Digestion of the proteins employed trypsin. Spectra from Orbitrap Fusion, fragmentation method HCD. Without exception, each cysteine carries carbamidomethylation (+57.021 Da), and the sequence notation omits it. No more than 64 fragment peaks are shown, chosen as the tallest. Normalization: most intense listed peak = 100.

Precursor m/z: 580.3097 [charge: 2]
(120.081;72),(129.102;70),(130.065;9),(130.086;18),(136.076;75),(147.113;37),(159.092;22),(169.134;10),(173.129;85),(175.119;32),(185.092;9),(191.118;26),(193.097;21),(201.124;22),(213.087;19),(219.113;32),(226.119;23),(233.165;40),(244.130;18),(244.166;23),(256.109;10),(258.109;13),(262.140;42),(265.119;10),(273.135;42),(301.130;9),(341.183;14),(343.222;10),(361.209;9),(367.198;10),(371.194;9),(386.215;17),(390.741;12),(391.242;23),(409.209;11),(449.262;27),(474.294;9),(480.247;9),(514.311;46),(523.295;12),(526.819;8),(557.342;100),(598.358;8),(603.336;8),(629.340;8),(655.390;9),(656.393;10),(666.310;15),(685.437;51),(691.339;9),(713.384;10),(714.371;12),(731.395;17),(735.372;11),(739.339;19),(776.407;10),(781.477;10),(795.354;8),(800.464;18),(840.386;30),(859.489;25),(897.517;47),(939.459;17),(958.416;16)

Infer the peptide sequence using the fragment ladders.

Precursor m/z 580.3097, charge 2+, neutral mass 1158.605 Da.

Stepping through the y ions from the C-terminus, beginning from water plus a proton (19.018):
y1 147.113: +128.095 = K
y2 262.140: +115.027 = D
y3 361.209: +99.069 = V
y4 474.294: +113.085 = L/I
y5 603.336: +129.042 = E
y6 731.395: +128.059 = Q
y7 859.489: +128.094 = K
From the last y ion up to MH+: 300.12 = a gap consistent with H + Y, or N + W

What the steps support is {300.12}KQELVDK; they leave the rest open. L = Leu or Ile.

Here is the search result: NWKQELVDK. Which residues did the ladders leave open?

300.12: NW, 300.122 by calculation
Calculated mass 1158.603 Da; observed 1158.605 Da.

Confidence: 0.99
Labelled peaks:
- 147.113: y1
- 262.140: y2
- 361.209: y3
- 474.294: y4
- 603.336: y5
- 731.395: y6
- 859.489: y7
- 301.130: b2
- 129.102: y1-H2O
- 130.086: y1-NH3
- 244.130: y2-H2O
- 713.384: y6-H2O
- 714.371: y6-NH3
- 273.135: a2
- 159.092: immonium W